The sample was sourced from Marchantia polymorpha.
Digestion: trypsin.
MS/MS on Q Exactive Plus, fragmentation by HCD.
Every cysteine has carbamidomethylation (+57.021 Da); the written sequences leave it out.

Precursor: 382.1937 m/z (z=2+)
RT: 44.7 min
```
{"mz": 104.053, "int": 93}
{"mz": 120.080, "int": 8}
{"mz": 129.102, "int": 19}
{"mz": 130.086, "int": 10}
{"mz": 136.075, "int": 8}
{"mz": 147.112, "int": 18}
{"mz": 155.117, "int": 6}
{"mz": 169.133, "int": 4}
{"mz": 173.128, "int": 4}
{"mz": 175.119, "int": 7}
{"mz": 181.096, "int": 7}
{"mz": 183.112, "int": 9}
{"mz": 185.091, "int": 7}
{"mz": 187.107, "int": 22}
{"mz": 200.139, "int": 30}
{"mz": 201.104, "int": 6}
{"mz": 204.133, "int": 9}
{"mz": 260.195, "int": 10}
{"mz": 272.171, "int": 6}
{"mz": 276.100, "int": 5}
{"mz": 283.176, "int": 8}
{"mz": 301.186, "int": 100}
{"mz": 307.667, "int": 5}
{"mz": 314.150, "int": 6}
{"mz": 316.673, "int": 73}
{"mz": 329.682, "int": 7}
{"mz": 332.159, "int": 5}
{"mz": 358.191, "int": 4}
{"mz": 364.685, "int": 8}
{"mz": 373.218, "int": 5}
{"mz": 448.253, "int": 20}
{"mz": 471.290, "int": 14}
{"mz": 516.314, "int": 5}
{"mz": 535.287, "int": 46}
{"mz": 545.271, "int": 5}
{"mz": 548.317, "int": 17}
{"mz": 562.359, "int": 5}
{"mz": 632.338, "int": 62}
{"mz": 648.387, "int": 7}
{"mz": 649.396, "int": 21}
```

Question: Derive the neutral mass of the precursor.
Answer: It is 762.373 Da, since (m/z − 1.00728) × 2 gives that value.

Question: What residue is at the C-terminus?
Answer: Lysine (K)

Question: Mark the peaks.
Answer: M immonium 104.05 | F immonium 120.08 | y1-H2O 129.10 | y1-NH3 130.09 | y1 147.11 | int PS 185.09 | y2-NH3 187.11 | a2 201.10 | y2 204.13 | y3-H2O 283.18 | y3 301.19 | y6-H2O^2 307.67 | int PSF-H2O 314.15 | y6^2 316.67 | int PSF 332.16 | y4 448.25 | y5 535.29 | y6 632.34

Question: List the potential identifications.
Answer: MPSFPGK, probability 0.99

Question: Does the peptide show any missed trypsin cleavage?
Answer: Count: 0.

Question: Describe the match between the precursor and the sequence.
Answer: The calculated m/z equals 382.1940; accordingly, the error equals -0.8 ppm.